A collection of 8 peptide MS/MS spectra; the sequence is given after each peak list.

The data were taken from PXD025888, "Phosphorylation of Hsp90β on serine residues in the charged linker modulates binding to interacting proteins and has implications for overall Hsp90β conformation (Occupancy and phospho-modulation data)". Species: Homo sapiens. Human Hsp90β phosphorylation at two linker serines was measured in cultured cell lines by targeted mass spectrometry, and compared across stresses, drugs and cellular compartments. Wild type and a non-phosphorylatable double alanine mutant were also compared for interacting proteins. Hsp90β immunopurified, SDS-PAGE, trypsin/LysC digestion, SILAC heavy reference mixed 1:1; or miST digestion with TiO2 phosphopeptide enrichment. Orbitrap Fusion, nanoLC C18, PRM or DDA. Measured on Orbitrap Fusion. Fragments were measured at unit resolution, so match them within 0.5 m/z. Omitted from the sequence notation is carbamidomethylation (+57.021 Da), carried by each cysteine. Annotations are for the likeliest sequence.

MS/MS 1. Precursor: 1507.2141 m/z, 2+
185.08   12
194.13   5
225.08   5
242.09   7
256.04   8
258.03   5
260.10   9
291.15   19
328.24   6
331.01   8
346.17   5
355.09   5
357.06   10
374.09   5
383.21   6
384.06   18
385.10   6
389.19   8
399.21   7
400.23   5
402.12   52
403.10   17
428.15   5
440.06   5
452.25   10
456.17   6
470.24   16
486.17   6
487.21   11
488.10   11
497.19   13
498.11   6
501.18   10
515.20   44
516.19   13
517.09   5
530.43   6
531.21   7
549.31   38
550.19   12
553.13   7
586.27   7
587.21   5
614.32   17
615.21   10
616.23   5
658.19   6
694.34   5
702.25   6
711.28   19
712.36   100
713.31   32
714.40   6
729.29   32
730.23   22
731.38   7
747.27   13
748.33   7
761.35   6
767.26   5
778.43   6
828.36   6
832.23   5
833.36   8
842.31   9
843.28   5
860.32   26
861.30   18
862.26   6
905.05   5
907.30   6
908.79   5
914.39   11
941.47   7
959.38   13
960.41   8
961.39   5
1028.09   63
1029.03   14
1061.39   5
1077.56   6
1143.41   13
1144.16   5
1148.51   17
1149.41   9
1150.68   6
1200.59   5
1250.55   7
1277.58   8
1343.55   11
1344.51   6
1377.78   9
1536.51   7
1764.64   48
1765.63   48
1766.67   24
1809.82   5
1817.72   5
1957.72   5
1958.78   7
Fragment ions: {"185.08": "y1", "355.09": "y3", "452.25": "y4", "549.31": "y5", "712.36": "y6", "914.39": "y8", "1061.39": "y9", "1148.51": "y10", "1277.58": "y11", "1764.64": "y15", "1028.09": "y18 2+", "1077.56": "y19 2+", "1200.59": "y21 2+", "260.10": "b3", "331.01": "b4", "402.12": "b5", "515.20": "b6", "614.32": "b7", "729.29": "b8", "860.32": "b9", "959.38": "b10", "225.08": "y2-NH3", "531.21": "y5-H2O", "694.34": "y6-H2O", "384.06": "b5-H2O", "497.19": "b6-H2O", "711.28": "b8-H2O", "842.31": "b9-H2O", "941.47": "b10-H2O", "374.09": "a5", "487.21": "a6", "586.27": "a7", "1377.78": "y25 2+ or b26-H2O 2+", "403.10": "b5 iso1", "516.19": "b6 iso1", "550.19": "y5 iso1", "713.31": "y6 iso1", "861.30": "b9 iso1", "960.41": "b10 iso1", "1149.41": "y10 iso1", "1765.63": "y15 iso1"}
Top hit: SGDAAIVDMVPGK(+8.01)PMCVESFSDYPPLGR(+10.01)
Match probability: 99%
Share of listed intensity explained: 64%
Backbone bonds with an ion: 18 of 27

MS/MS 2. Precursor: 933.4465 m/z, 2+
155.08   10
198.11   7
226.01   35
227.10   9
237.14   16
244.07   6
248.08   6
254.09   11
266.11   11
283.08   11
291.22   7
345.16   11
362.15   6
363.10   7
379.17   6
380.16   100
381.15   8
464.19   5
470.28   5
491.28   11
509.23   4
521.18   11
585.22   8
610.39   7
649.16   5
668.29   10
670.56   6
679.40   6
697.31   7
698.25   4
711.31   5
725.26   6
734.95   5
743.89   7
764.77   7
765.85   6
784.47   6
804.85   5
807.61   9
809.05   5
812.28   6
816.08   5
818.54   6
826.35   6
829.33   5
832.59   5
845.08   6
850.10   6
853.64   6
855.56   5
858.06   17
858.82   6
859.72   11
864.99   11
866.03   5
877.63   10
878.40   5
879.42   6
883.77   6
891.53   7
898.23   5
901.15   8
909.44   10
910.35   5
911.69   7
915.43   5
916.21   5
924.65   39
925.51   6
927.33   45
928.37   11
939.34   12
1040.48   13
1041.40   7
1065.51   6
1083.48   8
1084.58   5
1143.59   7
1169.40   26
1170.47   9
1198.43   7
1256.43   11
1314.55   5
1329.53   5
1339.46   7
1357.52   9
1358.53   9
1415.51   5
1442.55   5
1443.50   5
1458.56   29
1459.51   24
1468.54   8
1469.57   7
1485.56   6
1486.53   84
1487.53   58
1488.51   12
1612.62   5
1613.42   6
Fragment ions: {"155.08": "y1", "283.08": "y2", "380.16": "y3", "509.23": "y4", "826.35": "y7", "939.34": "y8", "470.28": "y8 2+", "1198.43": "y11", "1612.62": "y15", "254.09": "b2", "668.29": "b6", "725.26": "b7", "812.28": "b8", "927.33": "b9", "1040.48": "b10", "1169.40": "b11", "1256.43": "b12", "1357.52": "b13", "1486.53": "b14", "266.11": "y2-NH3", "362.15": "y3-H2O", "363.10": "y3-NH3", "491.28": "y4-H2O", "237.14": "b2-NH3", "521.18": "b5-H2O", "909.44": "b9-H2O", "1339.46": "b13-H2O", "1468.54": "b14-H2O", "226.01": "a2", "1329.53": "a13", "1458.56": "a14", "924.65": "prec-H2O 2+", "381.15": "y3 iso1", "928.37": "b9 iso1", "1041.40": "b10 iso1", "1170.47": "b11 iso1", "1358.53": "b13 iso1", "1487.53": "b14 iso1"}
Top hit: SR(+10.01)PTSEGSDIESTEPQK(+8.01)
Match probability: 99%
Share of listed intensity explained: 62%
Backbone bonds with an ion: 12 of 16

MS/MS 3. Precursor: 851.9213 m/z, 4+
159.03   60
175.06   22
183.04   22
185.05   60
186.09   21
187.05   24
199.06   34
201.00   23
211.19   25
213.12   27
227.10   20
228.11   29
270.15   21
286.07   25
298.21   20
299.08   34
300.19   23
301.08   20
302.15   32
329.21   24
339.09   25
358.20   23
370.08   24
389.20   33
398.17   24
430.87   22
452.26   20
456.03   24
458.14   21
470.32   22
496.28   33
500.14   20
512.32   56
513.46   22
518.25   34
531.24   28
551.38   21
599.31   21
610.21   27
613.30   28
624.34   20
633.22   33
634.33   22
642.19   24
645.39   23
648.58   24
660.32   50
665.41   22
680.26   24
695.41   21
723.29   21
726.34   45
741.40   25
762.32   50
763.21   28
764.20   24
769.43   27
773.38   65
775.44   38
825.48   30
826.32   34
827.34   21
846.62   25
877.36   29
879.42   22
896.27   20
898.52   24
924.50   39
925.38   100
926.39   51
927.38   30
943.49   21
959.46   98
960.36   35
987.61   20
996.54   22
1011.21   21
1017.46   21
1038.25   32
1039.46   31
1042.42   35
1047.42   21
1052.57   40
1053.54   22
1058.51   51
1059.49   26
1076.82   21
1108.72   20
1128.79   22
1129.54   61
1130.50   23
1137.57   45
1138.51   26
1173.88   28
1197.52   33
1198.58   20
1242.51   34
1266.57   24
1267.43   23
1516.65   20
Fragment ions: {"185.05": "y1", "389.20": "y3", "518.25": "y4", "633.22": "y5", "762.32": "y6", "925.38": "y7", "1137.57": "y9", "1266.57": "y10", "1017.46": "y17 2+", "1173.88": "y20 2+", "228.11": "b2", "299.08": "b3", "398.17": "b4", "726.34": "b7", "159.03": "immonium W", "763.21": "y6 iso1", "926.39": "y7 iso1", "1138.51": "y9 iso1", "1267.43": "y10 iso1"}
Top hit: LNAVVNDFWAEISESVDK(+8.01)IEVLYEDEGFR(+10.01)
Match probability: 99%
Share of listed intensity explained: 25%
Backbone bonds with an ion: 14 of 28

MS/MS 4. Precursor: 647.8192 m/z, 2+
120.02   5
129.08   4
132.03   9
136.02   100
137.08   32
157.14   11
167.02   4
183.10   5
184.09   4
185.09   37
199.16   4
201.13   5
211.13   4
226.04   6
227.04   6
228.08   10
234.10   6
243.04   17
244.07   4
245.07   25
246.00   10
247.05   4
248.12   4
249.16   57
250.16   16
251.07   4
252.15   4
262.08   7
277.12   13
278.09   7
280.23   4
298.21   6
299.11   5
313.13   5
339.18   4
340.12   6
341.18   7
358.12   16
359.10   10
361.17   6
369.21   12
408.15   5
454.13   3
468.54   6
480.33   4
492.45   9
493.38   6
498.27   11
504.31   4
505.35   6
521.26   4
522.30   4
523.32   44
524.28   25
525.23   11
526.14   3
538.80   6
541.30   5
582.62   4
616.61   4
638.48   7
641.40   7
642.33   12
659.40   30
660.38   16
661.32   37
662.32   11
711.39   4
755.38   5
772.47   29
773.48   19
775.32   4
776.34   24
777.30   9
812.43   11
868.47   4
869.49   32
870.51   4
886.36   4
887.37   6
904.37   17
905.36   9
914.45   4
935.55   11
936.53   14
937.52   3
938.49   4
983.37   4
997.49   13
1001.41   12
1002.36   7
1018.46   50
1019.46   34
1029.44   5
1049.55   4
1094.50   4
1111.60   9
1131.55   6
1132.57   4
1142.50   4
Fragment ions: {"185.09": "y1", "298.21": "y2", "369.21": "y3", "498.27": "y4", "661.32": "y5", "776.34": "y6", "904.37": "y7", "1018.46": "y8", "1131.55": "y9", "277.12": "b2", "997.49": "b8", "280.23": "y2-H2O", "480.33": "y4-H2O", "886.36": "y7-H2O", "887.37": "y7-NH3", "1001.41": "y8-NH3", "249.16": "a2", "662.32": "y5 iso1", "777.30": "y6 iso1", "905.36": "y7 iso1", "1002.36": "y8-NH3 iso1", "1019.46": "y8 iso1", "1132.57": "y9 iso1"}
Top hit: YLNQDYEALR(+10.01)
Match probability: 99%
Share of listed intensity explained: 33%
Backbone bonds with an ion: 9 of 9

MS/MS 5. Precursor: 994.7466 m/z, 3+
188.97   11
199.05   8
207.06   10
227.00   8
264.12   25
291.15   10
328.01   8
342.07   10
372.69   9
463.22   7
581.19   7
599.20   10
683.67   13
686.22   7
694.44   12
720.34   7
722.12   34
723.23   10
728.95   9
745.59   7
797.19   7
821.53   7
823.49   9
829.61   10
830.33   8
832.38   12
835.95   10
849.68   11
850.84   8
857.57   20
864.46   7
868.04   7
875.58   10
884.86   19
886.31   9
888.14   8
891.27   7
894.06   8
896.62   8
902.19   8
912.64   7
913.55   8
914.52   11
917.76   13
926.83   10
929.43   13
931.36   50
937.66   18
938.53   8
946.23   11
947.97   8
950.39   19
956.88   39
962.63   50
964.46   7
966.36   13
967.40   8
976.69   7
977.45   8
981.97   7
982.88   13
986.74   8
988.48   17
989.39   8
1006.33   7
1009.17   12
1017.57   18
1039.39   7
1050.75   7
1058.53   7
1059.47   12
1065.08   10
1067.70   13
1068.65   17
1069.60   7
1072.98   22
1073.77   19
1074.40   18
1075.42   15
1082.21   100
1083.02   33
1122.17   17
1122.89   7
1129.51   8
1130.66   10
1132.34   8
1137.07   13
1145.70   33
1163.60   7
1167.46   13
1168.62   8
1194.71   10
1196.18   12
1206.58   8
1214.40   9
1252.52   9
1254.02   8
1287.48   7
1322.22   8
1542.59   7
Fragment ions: {"207.06": "y2", "722.12": "y7", "264.12": "b2", "372.69": "b7 2+", "857.57": "b8", "914.52": "b9", "832.38": "b15 2+", "188.97": "y2-H2O", "977.45": "y17-H2O 2+", "694.44": "b13-H2O 2+", "823.49": "b15-H2O 2+", "931.36": "b17-H3PO4 2+", "1017.57": "b19-H3PO4 2+", "1082.21": "b20-H3PO4 2+", "1122.17": "b20-H2O 2+", "1130.66": "b21-H3PO4 2+", "797.19": "b22-H3PO4 3+", "1252.52": "b23-H3PO4 2+", "864.46": "b24-H3PO4 3+", "723.23": "y7 iso1"}
Top hit: R(+10.01)PGTQGHLGPEK(+8.01)EEEES(+79.97)DGEPEDSSTS
Match probability: 95%
Share of listed intensity explained: 30%
Backbone bonds with an ion: 7 of 26

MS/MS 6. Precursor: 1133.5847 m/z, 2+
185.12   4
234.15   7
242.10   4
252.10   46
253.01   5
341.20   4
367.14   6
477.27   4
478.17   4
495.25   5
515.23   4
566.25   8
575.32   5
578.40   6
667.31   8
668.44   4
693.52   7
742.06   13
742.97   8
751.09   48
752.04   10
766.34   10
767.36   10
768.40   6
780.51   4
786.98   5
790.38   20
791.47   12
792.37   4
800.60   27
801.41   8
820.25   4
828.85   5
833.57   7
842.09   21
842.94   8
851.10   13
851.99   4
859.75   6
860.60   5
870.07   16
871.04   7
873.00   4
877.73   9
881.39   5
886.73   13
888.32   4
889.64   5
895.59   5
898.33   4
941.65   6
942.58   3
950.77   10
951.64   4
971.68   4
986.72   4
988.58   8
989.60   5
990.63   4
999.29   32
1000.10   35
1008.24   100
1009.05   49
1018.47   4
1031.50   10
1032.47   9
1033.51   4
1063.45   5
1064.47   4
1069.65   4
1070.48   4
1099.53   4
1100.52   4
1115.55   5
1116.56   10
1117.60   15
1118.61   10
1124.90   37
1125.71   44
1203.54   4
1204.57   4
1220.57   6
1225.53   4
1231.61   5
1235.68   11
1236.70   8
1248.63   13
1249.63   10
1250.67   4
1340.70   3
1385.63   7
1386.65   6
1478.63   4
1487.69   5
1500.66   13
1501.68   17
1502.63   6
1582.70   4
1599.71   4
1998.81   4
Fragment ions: {"252.10": "y2", "367.14": "y3", "495.25": "y4", "566.25": "y5", "667.31": "y6", "766.34": "y7", "881.39": "y8", "1018.47": "y9", "575.32": "y10 2+", "1069.65": "y19 2+", "242.10": "b2", "341.20": "b3", "578.40": "b5", "790.38": "b7", "988.58": "b9", "1117.60": "b10", "1248.63": "b11", "1385.63": "b12", "1500.66": "b13", "751.09": "b13 2+", "1599.71": "b14", "800.60": "b14 2+", "851.10": "b15 2+", "886.73": "b16 2+", "950.77": "b17 2+", "1008.24": "b18 2+", "234.15": "y2-H2O", "477.27": "y4-H2O", "478.17": "y4-NH3", "1099.53": "b10-H2O", "1100.52": "b10-NH3", "1231.61": "b11-NH3", "742.06": "b13-H2O 2+", "1582.70": "b14-NH3", "842.09": "b15-H2O 2+", "1220.57": "a11", "1124.90": "prec-H2O 2+", "668.44": "y6 iso1", "791.47": "b7 iso1", "989.60": "b9 iso1", "1118.61": "b10 iso1", "1249.63": "b11 iso1", "1386.65": "b12 iso1"}
Top hit: QLVAR(+10.01)PDVVEMHDVTAQDPK(+8.01)
Match probability: 99%
Share of listed intensity explained: 54%
Backbone bonds with an ion: 15 of 19

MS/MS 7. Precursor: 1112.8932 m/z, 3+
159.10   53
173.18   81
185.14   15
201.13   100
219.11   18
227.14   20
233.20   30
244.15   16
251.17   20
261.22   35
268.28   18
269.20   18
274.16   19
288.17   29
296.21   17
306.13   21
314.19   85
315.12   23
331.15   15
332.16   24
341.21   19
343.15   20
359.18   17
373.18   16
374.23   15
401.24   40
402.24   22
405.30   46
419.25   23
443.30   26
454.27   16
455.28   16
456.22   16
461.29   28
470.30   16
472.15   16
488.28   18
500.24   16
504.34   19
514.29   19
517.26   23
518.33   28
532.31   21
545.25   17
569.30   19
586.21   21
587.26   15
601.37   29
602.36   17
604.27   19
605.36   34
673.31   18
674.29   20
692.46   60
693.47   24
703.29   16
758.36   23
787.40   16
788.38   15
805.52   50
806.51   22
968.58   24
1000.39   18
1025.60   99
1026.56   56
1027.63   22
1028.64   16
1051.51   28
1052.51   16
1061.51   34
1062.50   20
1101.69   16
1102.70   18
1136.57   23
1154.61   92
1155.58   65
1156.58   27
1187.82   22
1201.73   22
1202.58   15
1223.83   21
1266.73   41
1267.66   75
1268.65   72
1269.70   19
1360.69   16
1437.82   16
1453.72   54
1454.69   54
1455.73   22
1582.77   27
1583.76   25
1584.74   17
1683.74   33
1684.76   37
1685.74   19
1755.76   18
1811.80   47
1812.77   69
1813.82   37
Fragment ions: {"268.28": "y2", "405.30": "y3", "518.33": "y4", "605.36": "y5", "692.46": "y6", "805.52": "y7", "968.58": "y8", "1025.60": "y9", "1154.61": "y10", "1267.66": "y11", "1453.72": "y12", "1683.74": "y14", "1811.80": "y16", "1101.69": "y20 2+", "1187.82": "y22 2+", "201.13": "b2", "314.19": "b3", "461.29": "b4", "532.31": "b5", "251.17": "y2-NH3", "1136.57": "y10-H2O", "296.21": "b3-H2O", "443.30": "b4-H2O", "514.29": "b5-H2O", "601.37": "b6-H2O", "173.18": "a2", "504.34": "a5", "787.40": "b7-H2O or y7-H2O", "1266.73": "y24 2+ or b24 2+", "1582.77": "b16 or y13", "159.10": "immonium W", "693.47": "y6 iso1", "806.51": "y7 iso1", "1026.56": "y9 iso1", "1155.58": "y10 iso1", "1268.65": "y11 iso1", "1454.69": "y12 iso1", "1684.76": "y14 iso1"}
Top hit: SIIFASWSAGDFGSVGATEWLEGYLSSLHLK(+8.01)
Match probability: 99%
Share of listed intensity explained: 56%
Backbone bonds with an ion: 19 of 30

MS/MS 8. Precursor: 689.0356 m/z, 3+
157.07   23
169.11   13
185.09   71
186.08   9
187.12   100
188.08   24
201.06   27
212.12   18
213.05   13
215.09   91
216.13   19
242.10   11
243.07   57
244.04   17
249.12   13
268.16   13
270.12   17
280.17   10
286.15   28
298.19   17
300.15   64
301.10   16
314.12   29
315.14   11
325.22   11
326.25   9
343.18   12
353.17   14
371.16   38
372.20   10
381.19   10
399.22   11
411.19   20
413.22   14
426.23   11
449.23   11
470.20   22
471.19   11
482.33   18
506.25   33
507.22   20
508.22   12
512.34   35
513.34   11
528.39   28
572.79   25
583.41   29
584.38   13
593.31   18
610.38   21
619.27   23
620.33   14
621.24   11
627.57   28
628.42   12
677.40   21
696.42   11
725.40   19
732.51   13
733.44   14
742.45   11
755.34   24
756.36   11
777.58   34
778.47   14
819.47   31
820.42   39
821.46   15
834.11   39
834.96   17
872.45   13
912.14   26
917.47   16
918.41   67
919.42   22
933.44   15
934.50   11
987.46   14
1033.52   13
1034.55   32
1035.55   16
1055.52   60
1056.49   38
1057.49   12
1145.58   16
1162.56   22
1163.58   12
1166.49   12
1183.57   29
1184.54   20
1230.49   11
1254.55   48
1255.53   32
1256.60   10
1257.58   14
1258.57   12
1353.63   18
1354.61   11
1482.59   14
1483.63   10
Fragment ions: {"185.09": "y1", "298.19": "y2", "411.19": "y3", "512.34": "y4", "314.12": "y5 2+", "755.34": "y6", "918.41": "y7", "1055.52": "y8", "528.39": "y8 2+", "1183.57": "y9", "1254.55": "y10", "1353.63": "y11", "677.40": "y11 2+", "834.11": "y14 2+", "912.14": "y16 2+", "243.07": "b2", "300.15": "b3", "399.22": "b4", "506.25": "b10 2+", "280.17": "y2-H2O", "381.19": "b4-H2O", "215.09": "a2", "371.16": "a4", "583.41": "b6 or y9-H2O 2+", "777.58": "y13 2+ or b14 2+", "513.34": "y4 iso1", "756.36": "y6 iso1", "919.42": "y7 iso1", "1056.49": "y8 iso1", "1184.54": "y9 iso1", "1255.53": "y10 iso1", "1354.61": "y11 iso1"}
Top hit: LEGVLAEVAQHYQDTLIR(+10.01)
Match probability: 99%
Share of listed intensity explained: 47%
Backbone bonds with an ion: 14 of 17